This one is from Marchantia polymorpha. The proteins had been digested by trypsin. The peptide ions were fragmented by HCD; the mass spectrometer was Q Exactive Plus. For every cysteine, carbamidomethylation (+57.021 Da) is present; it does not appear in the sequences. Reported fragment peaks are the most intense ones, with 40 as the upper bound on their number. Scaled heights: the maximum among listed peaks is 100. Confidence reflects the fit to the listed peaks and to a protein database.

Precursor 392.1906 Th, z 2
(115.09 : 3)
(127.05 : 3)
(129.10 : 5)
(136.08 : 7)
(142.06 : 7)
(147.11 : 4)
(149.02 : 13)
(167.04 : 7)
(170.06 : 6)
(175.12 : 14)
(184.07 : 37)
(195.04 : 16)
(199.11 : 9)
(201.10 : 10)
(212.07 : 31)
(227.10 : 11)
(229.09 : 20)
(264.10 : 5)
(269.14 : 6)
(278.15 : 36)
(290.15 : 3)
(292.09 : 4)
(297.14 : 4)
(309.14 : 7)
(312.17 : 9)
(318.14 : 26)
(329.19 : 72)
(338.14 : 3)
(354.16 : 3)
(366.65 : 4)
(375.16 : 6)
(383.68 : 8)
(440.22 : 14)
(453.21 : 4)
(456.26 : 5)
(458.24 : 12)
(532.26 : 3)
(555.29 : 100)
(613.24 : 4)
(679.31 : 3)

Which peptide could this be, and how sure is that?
{"NNPEPGR": 0.99}

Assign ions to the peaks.
175.12 y1, 199.11 internal PE-CO, 201.10 a2, 212.07 b2-NH3, 227.10 internal PE, 229.09 b2, 269.14 y5-H2O^2+, 278.15 y5^2+, 312.17 y3-NH3, 329.19 y3, 383.68 precursor-NH3^2+, 440.22 y4-H2O, 458.24 y4, 555.29 y5

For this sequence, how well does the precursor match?
Expected m/z 392.1908; deviation -0.6 ppm.

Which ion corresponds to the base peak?
The ion at m/z 555.29 is y5, corresponding to the last 5 residues (PEPGR), charge 1+.